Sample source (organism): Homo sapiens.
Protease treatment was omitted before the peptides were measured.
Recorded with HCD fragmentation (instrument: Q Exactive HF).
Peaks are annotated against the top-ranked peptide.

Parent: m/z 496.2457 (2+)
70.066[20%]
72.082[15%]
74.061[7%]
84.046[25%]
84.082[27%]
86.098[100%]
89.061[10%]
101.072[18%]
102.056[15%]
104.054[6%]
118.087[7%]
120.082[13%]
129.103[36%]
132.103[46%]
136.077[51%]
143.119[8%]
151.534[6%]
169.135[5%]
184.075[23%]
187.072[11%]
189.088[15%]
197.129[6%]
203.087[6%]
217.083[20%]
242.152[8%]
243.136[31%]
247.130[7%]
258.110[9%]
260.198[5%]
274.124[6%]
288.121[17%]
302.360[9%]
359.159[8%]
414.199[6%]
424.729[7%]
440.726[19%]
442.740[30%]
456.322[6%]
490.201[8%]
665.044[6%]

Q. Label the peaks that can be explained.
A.
y1 +L 132.10
b2 +SE 217.08
b3 +A 288.12
b4 +A 359.16
b5 +M 490.20
y2-H2O 243.14
a2 189.09
internal AAM 274.12
E-H2O immonium 84.05
L/I immonium 86.10
Q immonium 101.07
E immonium 102.06
M immonium 104.05

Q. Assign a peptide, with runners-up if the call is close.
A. SEAAMLQEL
Posterior probability: 98%

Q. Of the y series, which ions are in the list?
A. y1.

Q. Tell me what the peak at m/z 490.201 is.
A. Identity of m/z 490.201: b5 - the first 5 residues (SEAAM), charge 1+.

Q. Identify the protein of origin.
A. Protein arginine N-methyltransferase 5 (PRMT5, O14744), residues 103 to 111.